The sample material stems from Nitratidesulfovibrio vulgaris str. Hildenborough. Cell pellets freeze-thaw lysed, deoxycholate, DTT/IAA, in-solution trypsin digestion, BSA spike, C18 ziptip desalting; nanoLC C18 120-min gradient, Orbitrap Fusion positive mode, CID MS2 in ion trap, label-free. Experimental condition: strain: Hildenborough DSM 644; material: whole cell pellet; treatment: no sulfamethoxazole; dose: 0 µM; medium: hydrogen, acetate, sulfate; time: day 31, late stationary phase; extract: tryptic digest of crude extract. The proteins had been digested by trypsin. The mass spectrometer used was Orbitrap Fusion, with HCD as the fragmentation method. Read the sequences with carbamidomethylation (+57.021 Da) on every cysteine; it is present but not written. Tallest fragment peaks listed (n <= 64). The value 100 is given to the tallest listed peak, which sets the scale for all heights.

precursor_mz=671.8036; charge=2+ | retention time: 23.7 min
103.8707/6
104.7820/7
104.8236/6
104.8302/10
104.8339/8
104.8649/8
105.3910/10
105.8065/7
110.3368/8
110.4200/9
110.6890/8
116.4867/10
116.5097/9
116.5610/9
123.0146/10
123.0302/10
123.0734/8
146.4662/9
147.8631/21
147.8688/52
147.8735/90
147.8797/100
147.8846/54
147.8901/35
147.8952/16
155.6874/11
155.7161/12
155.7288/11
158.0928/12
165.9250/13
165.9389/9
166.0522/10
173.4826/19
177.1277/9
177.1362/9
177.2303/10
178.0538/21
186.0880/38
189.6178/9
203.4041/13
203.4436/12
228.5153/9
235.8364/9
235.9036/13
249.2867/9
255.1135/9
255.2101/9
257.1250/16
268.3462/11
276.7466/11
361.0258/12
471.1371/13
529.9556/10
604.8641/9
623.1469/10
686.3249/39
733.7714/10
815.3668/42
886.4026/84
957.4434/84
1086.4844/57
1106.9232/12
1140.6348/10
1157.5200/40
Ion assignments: a2 at 158.0928, b2 at 186.0880, b3 at 257.1250, y6 at 686.3249, y7 at 815.3668, y8 at 886.4026, y9 at 957.4434, y10 at 1086.4844, y11 at 1157.5200
Best candidate: NAAEAAESSEHAR
Est. probability: 99%
Modifications: none; Formula: C52H83N19O23; Precursor error: +1.3 ppm; Intensity explained: 32%; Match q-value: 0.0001; From protein: Methyl-accepting chemotaxis protein (DVU_0608, Q72EH0); Position in protein: 453-465; Protein's organism: Nitratidesulfovibrio vulgaris; Precursor neutral mass: 1341.593 Da